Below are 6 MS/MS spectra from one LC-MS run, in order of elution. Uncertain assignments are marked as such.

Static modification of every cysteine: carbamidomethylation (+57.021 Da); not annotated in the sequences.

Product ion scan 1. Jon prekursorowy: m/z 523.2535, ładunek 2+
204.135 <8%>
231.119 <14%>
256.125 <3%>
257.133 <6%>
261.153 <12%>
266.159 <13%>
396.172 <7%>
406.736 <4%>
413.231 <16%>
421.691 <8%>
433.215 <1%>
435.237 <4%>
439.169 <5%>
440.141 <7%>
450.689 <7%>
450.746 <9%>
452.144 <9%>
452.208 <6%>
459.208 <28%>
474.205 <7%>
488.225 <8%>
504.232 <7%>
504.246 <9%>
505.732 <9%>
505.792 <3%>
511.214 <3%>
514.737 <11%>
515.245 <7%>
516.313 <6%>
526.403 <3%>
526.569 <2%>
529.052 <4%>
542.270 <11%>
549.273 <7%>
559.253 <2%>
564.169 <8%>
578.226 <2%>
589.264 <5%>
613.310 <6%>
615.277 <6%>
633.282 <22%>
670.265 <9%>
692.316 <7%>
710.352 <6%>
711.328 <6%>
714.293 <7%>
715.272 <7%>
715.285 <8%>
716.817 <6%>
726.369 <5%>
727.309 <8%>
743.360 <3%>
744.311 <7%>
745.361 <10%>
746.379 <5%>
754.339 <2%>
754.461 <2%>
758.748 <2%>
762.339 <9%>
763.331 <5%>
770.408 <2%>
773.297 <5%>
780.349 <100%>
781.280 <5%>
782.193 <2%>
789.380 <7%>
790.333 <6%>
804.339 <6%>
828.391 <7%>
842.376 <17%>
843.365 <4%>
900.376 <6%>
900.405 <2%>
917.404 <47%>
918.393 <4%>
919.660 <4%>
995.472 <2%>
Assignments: 204.135 = y2, 266.159 = b2, 413.231 = b3, 421.691 = b7²⁺, 450.689 = y8-NH3²⁺, 459.208 = y8²⁺, 504.246 = y5, 514.737 = parent-NH3²⁺, 542.270 = b4, 613.310 = b5, 615.277 = y6-H2O, 633.282 = y6, 762.339 = y7-H2O, 763.331 = y7-NH3, 780.349 = y7, 842.376 = b7, 900.376 = y8-NH3, 917.404 = y8
Leading candidate: KHFEANN[Deamidated]GK
Posterior probability: 0.98

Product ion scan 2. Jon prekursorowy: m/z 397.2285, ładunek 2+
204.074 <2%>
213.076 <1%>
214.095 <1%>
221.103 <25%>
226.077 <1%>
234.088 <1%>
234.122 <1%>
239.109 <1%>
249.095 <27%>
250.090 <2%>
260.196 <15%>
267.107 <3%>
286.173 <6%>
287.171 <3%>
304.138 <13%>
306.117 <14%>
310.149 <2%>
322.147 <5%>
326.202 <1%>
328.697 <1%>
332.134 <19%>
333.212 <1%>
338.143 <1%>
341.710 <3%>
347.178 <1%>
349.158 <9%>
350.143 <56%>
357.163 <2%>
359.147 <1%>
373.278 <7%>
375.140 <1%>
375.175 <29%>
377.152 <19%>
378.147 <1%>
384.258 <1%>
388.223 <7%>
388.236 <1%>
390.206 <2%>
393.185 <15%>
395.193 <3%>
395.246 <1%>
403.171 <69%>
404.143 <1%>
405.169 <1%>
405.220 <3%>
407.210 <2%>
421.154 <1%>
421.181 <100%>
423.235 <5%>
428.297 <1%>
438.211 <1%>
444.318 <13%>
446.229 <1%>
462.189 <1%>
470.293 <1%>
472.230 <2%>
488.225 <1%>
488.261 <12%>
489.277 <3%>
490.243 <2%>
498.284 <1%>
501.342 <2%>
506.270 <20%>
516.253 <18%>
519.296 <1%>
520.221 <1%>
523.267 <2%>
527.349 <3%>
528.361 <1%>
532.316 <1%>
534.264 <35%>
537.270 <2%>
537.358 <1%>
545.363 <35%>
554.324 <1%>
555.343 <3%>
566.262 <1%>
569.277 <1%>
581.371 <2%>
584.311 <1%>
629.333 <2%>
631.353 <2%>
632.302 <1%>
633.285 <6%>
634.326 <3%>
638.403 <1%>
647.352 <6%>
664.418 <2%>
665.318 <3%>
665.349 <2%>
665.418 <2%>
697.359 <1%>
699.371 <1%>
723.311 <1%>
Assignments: 221.103 = a2, 249.095 = b2, 260.196 = y2, 286.173 = TAL internal, 310.149 = HTA internal, 322.147 = a3, 332.134 = b3-H2O, 341.710 = y6²⁺, 350.143 = b3, 373.278 = y3, 388.223 = parent-H2O²⁺, 393.185 = a4, 403.171 = b4-H2O, 421.181 = b4, 423.235 = HTAL internal, 444.318 = y4, 506.270 = a5, 516.253 = b5-H2O, 527.349 = y5-H2O, 534.264 = b5, 545.363 = y5, 629.333 = b6-H2O, 647.352 = b6, 664.418 = y6-H2O
Leading candidate: E[Dehydrated]HTALLK
Posterior probability: 0.85
Also possible: something unlisted - 0.15

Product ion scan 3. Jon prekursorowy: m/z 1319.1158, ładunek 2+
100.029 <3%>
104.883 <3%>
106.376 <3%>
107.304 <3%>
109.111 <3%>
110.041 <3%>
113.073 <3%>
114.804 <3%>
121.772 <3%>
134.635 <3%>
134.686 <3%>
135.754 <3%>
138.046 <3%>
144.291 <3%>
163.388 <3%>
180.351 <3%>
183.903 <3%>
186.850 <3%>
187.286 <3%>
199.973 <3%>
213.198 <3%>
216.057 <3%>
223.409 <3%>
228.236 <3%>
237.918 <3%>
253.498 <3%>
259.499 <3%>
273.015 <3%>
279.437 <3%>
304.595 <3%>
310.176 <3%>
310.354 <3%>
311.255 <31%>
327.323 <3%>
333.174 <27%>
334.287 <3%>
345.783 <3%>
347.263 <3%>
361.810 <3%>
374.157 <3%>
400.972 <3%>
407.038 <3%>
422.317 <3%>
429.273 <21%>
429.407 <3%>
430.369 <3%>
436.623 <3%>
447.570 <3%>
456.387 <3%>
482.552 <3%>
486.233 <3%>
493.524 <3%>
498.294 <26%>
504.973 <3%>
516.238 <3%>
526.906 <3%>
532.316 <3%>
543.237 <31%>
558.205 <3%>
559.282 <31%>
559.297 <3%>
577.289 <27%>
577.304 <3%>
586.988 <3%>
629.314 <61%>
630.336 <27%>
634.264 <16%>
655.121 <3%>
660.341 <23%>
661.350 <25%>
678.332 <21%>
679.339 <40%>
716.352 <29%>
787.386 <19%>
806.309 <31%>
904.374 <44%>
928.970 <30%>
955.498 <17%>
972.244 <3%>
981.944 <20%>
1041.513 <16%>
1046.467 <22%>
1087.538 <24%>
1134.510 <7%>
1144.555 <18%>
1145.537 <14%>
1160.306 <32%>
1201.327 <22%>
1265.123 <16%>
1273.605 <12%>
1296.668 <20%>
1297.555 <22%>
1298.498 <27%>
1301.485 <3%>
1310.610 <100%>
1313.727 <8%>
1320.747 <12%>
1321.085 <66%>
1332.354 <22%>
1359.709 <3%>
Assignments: 333.174 = y3, 559.282 = b6-H2O, 577.304 = b6, 629.314 = y6, 660.341 = b7-H2O, 678.332 = b7, 716.352 = y7, 787.386 = y8, 1087.538 = y12, 1144.555 = y13, 1273.605 = y14, 1310.610 = parent-NH3²⁺
Leading candidate: SAALSFTPADSSGTAEGGSGVASPAQADK
Posterior probability: 0.70
Also possible: something unlisted - 0.30

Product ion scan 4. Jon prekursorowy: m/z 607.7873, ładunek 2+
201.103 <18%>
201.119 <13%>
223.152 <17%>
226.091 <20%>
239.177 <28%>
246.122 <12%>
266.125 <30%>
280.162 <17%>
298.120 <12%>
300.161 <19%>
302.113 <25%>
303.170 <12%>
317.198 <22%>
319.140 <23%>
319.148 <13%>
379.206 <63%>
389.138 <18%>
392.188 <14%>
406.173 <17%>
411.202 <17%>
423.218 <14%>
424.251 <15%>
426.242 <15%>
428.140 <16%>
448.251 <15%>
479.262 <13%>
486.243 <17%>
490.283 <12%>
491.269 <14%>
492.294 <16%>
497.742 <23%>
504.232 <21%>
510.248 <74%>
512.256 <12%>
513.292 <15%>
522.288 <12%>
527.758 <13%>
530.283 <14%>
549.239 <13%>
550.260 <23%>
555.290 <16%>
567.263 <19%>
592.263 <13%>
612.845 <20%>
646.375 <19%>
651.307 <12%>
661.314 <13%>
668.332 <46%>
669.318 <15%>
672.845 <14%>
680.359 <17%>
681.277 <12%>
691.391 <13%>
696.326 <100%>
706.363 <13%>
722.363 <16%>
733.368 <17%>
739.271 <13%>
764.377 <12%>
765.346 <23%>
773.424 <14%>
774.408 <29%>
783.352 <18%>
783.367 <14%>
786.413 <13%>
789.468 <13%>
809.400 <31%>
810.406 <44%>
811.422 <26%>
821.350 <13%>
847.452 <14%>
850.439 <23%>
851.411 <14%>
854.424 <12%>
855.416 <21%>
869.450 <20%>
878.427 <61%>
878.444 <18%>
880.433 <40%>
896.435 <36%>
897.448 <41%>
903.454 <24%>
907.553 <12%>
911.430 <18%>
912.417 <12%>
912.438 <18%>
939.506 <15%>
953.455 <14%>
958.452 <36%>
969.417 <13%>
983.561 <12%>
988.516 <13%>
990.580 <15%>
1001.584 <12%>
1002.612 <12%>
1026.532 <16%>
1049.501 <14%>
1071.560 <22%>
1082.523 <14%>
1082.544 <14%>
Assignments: 223.152 = a2, 302.113 = y2-NH3, 319.140 = y2, 379.206 = b3, 389.138 = y3-NH3, 406.173 = y3, 510.248 = b4, 668.332 = a5, 696.326 = b5, 809.400 = b6, 878.427 = b7-H2O, 896.435 = b7, 1082.523 = b8
Leading candidate: LHQMWLSWN
Posterior probability: 0.99

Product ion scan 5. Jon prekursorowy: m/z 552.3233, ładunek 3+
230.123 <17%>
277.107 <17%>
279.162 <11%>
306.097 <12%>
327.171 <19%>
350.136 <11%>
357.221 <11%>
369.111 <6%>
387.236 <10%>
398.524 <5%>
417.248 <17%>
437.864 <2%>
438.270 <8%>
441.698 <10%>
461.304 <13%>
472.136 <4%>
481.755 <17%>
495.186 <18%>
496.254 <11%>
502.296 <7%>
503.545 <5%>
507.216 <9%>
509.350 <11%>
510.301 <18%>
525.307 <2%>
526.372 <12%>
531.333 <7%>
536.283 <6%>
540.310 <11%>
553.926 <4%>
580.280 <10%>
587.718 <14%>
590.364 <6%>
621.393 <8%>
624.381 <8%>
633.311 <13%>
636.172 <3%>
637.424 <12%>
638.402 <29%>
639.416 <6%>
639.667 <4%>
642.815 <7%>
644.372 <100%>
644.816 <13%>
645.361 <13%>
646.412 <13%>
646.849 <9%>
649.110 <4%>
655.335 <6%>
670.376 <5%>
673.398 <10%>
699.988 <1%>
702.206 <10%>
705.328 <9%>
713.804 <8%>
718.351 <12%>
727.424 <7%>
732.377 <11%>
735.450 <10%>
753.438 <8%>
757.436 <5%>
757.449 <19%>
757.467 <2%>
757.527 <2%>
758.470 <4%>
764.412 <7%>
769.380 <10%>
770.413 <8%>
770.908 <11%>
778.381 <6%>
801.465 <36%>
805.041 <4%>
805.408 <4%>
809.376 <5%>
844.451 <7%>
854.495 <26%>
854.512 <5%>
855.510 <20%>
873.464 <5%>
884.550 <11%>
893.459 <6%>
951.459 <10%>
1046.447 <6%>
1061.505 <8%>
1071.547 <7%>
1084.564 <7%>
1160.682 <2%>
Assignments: 417.248 = y3, 438.270 = PLNL internal, 638.402 = b5, 644.372 = y5, 757.449 = y6, 801.465 = b6, 854.512 = y7
Leading candidate: KPLIWYPLNLLER
Posterior probability: 0.65
Also possible: something unlisted - 0.35

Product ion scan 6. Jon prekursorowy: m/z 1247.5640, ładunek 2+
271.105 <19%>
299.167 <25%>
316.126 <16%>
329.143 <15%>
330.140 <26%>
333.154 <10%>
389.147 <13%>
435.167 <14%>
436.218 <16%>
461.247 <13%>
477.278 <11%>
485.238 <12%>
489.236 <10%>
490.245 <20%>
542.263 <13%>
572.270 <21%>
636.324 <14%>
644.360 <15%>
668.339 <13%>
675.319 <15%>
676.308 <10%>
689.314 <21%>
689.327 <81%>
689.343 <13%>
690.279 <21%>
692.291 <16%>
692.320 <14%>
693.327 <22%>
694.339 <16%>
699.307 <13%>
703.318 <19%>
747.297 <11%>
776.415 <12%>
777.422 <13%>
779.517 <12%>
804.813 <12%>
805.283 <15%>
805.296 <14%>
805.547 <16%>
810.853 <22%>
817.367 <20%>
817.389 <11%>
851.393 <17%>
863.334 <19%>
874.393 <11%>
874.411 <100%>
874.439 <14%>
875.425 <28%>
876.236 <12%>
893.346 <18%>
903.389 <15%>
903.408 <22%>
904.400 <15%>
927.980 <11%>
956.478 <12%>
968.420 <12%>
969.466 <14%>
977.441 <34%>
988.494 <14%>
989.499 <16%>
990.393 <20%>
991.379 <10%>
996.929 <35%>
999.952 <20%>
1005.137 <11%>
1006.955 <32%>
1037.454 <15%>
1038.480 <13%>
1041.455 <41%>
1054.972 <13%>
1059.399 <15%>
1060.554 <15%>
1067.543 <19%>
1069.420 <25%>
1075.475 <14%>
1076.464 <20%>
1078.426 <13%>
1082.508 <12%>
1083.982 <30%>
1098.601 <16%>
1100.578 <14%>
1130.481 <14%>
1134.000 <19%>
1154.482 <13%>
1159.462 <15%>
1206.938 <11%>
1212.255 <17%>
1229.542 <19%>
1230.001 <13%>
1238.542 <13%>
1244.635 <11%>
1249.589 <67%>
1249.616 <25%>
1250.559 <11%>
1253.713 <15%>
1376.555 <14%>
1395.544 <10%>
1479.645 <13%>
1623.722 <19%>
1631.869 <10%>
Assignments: 329.143 = y2, 485.238 = y4, 542.263 = y5, 689.327 = y6, 690.279 = b6, 805.296 = b7, 817.389 = y7, 874.411 = y8, 990.393 = b9, 1059.399 = b10-H2O, 1100.578 = y10, 1238.542 = parent-H2O²⁺
Leading candidate: MTEAQEDGQSTSELIGQFGVGFY
Posterior probability: 0.90

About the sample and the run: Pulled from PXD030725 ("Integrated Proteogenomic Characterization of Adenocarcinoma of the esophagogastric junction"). The sample material stems from Homo sapiens. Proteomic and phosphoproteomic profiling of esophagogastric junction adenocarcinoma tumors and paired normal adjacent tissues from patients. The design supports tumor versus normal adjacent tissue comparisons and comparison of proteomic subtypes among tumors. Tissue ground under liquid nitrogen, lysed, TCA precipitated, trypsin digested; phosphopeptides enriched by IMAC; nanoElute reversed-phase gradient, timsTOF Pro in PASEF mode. The sample: material: esophagogastric junction tissue. Proteins were cut into peptides with trypsin.